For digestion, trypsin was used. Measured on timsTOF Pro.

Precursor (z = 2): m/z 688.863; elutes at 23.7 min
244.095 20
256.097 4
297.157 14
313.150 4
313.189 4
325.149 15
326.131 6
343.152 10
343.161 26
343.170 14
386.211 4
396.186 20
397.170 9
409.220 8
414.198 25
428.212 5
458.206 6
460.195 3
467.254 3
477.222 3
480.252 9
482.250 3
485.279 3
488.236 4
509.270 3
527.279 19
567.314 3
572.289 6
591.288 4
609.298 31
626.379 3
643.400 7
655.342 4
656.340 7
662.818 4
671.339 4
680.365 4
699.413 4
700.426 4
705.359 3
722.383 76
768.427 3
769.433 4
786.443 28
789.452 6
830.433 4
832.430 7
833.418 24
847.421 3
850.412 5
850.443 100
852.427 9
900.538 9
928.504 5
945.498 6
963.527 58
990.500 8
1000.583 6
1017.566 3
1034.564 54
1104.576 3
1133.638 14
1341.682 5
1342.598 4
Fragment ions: {"y(3)": 409.220, "y(4)": 480.252, "y(5)": 609.298, "y(6)": 722.383, "y(7)": 850.443, "y(8)": 963.527, "y(9)": 1034.564, "y(10)": 1133.638, "y(10)(2+)": 567.314, "b(2)": 244.095, "b(3)": 343.161, "b(4)": 414.198, "b(5)": 527.279, "b(6)": 655.342, "b(7)": 768.427, "y(5)-18": 591.288, "y(6)-17": 705.359, "y(7)-18": 832.430, "y(7)-17": 833.418, "b(3)-18": 325.149, "b(3)-17": 326.131, "b(4)-18": 396.186, "b(4)-17": 397.170, "b(5)-18": 509.270, "int. ALQ": 313.189}
Leading candidate: ENVALQLEAAYR (high, 99%)
Molecular formula: C60H97N17O20; Share of listed intensity explained: 70%; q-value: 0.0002; Measured neutral mass: 1375.711 Da; Order not fixed by the main ion series: E1-N2, A10-R12